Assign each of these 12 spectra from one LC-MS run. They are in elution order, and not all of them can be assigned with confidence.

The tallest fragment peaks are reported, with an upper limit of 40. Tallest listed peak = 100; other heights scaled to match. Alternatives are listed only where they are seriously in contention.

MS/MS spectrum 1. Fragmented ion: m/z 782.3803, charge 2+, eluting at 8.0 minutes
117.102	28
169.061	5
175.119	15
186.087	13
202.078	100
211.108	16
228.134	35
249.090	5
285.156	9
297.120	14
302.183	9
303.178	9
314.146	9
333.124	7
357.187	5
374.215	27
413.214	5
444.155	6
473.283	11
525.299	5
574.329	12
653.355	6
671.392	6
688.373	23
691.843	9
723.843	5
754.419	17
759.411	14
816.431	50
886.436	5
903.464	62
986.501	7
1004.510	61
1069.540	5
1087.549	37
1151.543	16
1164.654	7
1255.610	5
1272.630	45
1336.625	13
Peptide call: VQGQM(ox)TSGANTVAQR - confident
Explained peaks: 175.119 = y1; 186.087 = internal-QG; 211.108 = b2-17; 228.134 = b2; 249.090 = internal-M(ox)T; 285.156 = b3; 303.178 = y2; 314.146 = internal-QGQ; 333.124 = internal-GQM(ox); 357.187 = y3-17; 374.215 = y3; 413.214 = b4; 473.283 = y4; 574.329 = y5; 688.373 = y6; 723.843 = y14-18^2+; 759.411 = y7; 816.431 = y8; 886.436 = y9-17; 903.464 = y9; 986.501 = y10-18; 1004.510 = y10; 1087.549 = y11-64; 1151.543 = y11; 1272.630 = y13-64; 1336.625 = y13

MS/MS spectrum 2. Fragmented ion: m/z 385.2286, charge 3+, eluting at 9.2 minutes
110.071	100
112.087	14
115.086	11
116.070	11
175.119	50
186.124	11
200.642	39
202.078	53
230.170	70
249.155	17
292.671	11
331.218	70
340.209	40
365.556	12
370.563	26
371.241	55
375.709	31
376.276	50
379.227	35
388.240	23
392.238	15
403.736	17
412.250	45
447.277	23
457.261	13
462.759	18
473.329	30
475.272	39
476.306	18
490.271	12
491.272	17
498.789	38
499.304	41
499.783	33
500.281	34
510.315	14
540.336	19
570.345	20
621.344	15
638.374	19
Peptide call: (tmt)-TGSHS(-h2o)PK(tmt) - fairly confident
Explained peaks: 110.071 = Imm-H; 230.170 = intact tag; 331.218 = b1; 340.209 = y4^2+; 376.276 = y1; 379.227 = precursor-18^3+; 388.240 = b2; 447.277 = a3; 457.261 = b3-18; 473.329 = y2; 475.272 = b3

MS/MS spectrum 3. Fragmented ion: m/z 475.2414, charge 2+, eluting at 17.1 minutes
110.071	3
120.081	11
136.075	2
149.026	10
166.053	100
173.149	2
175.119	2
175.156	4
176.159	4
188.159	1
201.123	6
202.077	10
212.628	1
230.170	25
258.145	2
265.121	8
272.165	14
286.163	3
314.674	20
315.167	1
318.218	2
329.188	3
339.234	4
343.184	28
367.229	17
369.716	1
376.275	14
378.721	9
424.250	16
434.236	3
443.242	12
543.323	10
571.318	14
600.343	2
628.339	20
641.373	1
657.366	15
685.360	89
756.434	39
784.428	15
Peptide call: (tmt)-HGFGGVM(ox) - confident
Explained peaks: 110.071 = Imm-H; 120.081 = Imm-F; 166.053 = y1; 201.123 = y2-64; 230.170 = intact tag; 258.145 = y3-64; 265.121 = y2; 314.674 = b4^2+; 315.167 = y4-64; 339.234 = a1; 343.184 = b5^2+; 367.229 = b1; 424.250 = b2; 443.242 = precursor-64^2+; 543.323 = a3; 571.318 = b3; 600.343 = a4; 628.339 = b4; 657.366 = a5; 685.360 = b5; 756.434 = a6; 784.428 = b6

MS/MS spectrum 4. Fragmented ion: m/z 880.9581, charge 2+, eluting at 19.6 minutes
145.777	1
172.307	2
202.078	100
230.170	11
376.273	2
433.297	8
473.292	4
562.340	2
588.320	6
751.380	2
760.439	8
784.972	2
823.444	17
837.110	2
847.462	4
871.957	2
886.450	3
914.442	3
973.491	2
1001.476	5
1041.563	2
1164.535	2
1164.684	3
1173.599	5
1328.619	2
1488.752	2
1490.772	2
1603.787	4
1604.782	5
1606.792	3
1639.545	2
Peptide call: DK(tmt)DYYSPTEGK(tmt) - confident
Explained peaks: 230.170 = intact tag; 376.273 = y1; 433.297 = y2; 473.292 = b2; 562.340 = y3; 588.320 = b3; 751.380 = b4; 760.439 = y5; 823.444 = y10^2+; 847.462 = y6; 871.957 = precursor-18^2+; 886.450 = a5; 914.442 = b5; 1001.476 = b6; 1173.599 = y8; 1328.619 = b9

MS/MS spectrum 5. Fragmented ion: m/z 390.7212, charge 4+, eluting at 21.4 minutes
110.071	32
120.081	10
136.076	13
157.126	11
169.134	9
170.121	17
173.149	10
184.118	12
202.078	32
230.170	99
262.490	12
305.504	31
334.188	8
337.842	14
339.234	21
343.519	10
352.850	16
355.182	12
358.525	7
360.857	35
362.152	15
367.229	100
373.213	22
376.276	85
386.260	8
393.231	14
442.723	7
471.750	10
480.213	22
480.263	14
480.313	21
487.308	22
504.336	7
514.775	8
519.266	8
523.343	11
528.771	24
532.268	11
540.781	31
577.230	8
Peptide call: (tmt)-HIPVVENQK(tmt) + a calcium ion in place of two protons (+37.947 Da) (site open) - fairly confident
Explained peaks: 110.071 = Imm-H; 184.118 = b1^2+; 230.170 = intact tag; 339.234 = a1; 367.229 = b1; 376.276 = y1; 442.723 = y5^2+; 471.750 = b6^2+; 480.313 = b2; 487.308 = y2-17; 504.336 = y2; 528.771 = b7^2+; 532.268 = y7-17^2+; 540.781 = y7^2+; 577.230 = internal-PVVE(ca)N

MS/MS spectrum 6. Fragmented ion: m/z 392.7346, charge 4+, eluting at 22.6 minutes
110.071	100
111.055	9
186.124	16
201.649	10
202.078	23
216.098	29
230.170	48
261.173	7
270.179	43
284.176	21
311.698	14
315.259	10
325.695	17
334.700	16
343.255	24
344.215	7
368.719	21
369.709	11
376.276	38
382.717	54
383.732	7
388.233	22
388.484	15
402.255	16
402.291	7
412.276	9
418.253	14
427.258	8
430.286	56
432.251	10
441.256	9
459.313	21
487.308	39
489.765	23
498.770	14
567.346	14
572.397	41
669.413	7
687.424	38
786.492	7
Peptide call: (tmt)-ISHTNVDLT(-h2o)K(tmt) - fairly confident
Explained peaks: 110.071 = Imm-H; 216.098 = internal-TN; 230.170 = intact tag; 284.176 = b3^2+; 315.259 = a1; 325.695 = b4-18^2+; 334.700 = b4^2+; 343.255 = b1; 344.215 = y4^2+; 376.276 = y1; 382.717 = b5-18^2+; 388.233 = precursor-18^4+; 388.484 = precursor-18^4+ 13C; 402.291 = a2; 412.276 = b2-18; 430.286 = b2; 432.251 = b6-18^2+; 441.256 = b6^2+; 459.313 = y2; 489.765 = b7-18^2+; 498.770 = b7^2+; 567.346 = b3; 572.397 = y3; 669.413 = y4-18; 687.424 = y4; 786.492 = y5

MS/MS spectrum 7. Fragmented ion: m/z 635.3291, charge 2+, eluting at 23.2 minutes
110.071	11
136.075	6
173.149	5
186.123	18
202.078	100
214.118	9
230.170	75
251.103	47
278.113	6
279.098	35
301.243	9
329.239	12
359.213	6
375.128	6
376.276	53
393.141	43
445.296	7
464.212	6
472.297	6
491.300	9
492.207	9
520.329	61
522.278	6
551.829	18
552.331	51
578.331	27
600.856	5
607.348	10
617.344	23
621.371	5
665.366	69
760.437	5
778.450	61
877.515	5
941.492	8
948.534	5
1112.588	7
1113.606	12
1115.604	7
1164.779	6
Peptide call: DYNVLSSDK(tmt) - confident
Explained peaks: 136.075 = Imm-Y; 186.123 = internal-NV-28; 214.118 = internal-NV; 230.170 = intact tag; 251.103 = a2; 278.113 = internal-YN; 279.098 = b2; 375.128 = b3-18; 376.276 = y1; 393.141 = b3; 464.212 = a4; 491.300 = y2; 492.207 = b4; 578.331 = y3; 665.366 = y4; 760.437 = y5-18; 778.450 = y5; 877.515 = y6

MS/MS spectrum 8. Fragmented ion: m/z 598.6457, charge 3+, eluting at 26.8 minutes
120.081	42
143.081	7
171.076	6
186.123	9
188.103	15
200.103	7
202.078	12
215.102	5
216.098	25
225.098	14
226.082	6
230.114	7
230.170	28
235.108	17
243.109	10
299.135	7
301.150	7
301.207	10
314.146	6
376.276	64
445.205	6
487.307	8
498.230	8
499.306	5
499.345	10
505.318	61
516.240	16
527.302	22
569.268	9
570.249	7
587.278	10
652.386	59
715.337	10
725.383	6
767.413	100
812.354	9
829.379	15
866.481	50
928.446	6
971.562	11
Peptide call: NTTQAAQNVVDFEK(tmt) - confident
Explained peaks: 120.081 = Imm-F; 143.081 = internal-AA; 188.103 = a2; 200.103 = internal-QA; 215.102 = internal-VD; 216.098 = b2; 230.114 = internal-TQ; 230.170 = intact tag; 243.109 = internal-QN; 299.135 = b3-18; 301.150 = internal-TQA; 314.146 = internal-AQN; 376.276 = y1; 445.205 = b4; 487.307 = y2-18; 498.230 = b5-18; 505.318 = y2; 516.240 = b5; 569.268 = b6-18; 570.249 = b6-17; 587.278 = b6; 652.386 = y3; 715.337 = b7; 767.413 = y4; 812.354 = b8-17; 829.379 = b8; 866.481 = y5; 928.446 = b9

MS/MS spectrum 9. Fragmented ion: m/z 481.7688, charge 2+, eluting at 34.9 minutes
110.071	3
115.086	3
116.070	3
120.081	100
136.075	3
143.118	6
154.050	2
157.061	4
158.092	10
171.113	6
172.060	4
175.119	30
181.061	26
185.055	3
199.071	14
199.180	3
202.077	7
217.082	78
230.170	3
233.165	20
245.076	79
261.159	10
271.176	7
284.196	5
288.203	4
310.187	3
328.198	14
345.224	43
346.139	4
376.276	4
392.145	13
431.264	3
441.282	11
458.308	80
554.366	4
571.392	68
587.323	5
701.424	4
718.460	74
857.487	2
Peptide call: DEFLLGLR - confident
Explained peaks: 120.081 = Imm-F; 143.118 = internal-LG-28; 158.092 = y1-17; 171.113 = internal-LG; 175.119 = y1; 217.082 = a2; 233.165 = internal-FL-28; 245.076 = b2; 261.159 = internal-FL; 271.176 = y2-17; 284.196 = internal-LLG; 288.203 = y2; 328.198 = y3-17; 345.224 = y3; 392.145 = b3; 431.264 = internal-FLLG; 441.282 = y4-17; 458.308 = y4; 554.366 = y5-17; 571.392 = y5; 718.460 = y6

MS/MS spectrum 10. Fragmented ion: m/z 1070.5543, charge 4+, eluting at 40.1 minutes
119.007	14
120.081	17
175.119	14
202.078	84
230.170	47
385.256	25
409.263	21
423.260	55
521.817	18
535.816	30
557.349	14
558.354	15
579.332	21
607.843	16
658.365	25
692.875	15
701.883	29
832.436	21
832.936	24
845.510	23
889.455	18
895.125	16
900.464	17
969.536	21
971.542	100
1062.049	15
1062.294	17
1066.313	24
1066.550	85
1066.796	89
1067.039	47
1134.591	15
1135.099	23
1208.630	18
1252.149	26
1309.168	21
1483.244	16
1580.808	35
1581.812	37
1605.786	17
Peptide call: (tmt)-K(tmt)EEPQSGTPFNNSFSNEK(tmt)PVEFSFFVNEPTR picked at isotope +2 - tentative
Explained peaks: 120.081 = Imm-F; 175.119 = y1; 230.170 = intact tag; 423.260 = b3^2+; 535.816 = b5^2+; 579.332 = b6^2+; 607.843 = b7^2+; 658.365 = b8^2+; 845.510 = b3

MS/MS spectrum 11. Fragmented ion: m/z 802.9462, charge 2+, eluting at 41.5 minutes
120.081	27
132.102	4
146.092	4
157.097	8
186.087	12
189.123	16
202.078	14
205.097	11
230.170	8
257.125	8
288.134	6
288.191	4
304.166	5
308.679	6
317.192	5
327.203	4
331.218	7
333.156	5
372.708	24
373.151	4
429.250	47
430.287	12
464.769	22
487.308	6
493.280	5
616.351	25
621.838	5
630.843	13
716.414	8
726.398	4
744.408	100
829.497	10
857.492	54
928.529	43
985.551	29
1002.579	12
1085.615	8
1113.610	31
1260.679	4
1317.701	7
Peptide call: (tmt)-TVGEQLAGQFGVGL - confident
Explained peaks: 120.081 = Imm-F; 132.102 = y1; 157.097 = internal-VG; 186.087 = internal-GQ; 189.123 = y2; 205.097 = internal-FG; 230.170 = intact tag; 257.125 = internal-AGQ; 288.191 = y3; 304.166 = internal-FGV; 327.203 = y4-18; 331.218 = b1; 333.156 = internal-GQF; 430.287 = b2; 487.308 = b3; 616.351 = b4; 716.414 = a5; 726.398 = b5-18; 744.408 = b5; 829.497 = a6; 857.492 = b6; 928.529 = b7; 985.551 = b8; 1085.615 = a9; 1113.610 = b9; 1260.679 = b10; 1317.701 = b11

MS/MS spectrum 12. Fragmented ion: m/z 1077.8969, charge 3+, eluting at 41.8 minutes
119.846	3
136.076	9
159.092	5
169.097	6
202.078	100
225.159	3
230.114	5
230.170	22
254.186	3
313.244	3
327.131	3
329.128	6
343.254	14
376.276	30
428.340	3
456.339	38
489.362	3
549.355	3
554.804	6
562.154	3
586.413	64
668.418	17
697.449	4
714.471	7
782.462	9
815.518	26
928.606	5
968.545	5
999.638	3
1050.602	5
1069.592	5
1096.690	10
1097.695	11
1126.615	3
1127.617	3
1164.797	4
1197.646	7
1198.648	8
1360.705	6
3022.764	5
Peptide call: (tmt)-LIPN(deam)NWTGAYTLN(deam)GGGDC(cam)PAITQPIK(tmt) - fairly confident
Explained peaks: 136.076 = Imm-Y; 159.092 = Imm-W; 169.097 = internal-PA; 230.114 = internal-TQ; 230.170 = intact tag; 327.131 = internal-PN(deam)N; 329.128 = internal-C(cam)PA; 343.254 = b1; 376.276 = y1; 428.340 = a2; 456.339 = b2; 489.362 = y2; 586.413 = y3; 668.418 = b4; 697.449 = y4-17; 714.471 = y4; 782.462 = b5; 815.518 = y5; 928.606 = y6; 968.545 = b6; 999.638 = y7; 1069.592 = b7; 1096.690 = y8; 1097.695 = y8 13C; 1126.615 = b8; 1127.617 = b8 13C; 1197.646 = b9; 1198.648 = b9 13C; 1360.705 = b10

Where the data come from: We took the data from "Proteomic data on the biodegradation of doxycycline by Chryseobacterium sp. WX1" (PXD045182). Sample origin: Chryseobacterium sp. P567. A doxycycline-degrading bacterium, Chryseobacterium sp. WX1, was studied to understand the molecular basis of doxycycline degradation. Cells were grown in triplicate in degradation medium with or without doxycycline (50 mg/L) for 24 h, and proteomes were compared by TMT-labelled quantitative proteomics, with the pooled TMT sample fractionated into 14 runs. The sample: strain: WX1; material: cells; time: 24 h; medium: doxycycline degradation medium. For digestion, trypsin was used. Note that the data were acquired on Orbitrap Exploris 480 with HCD fragmentation.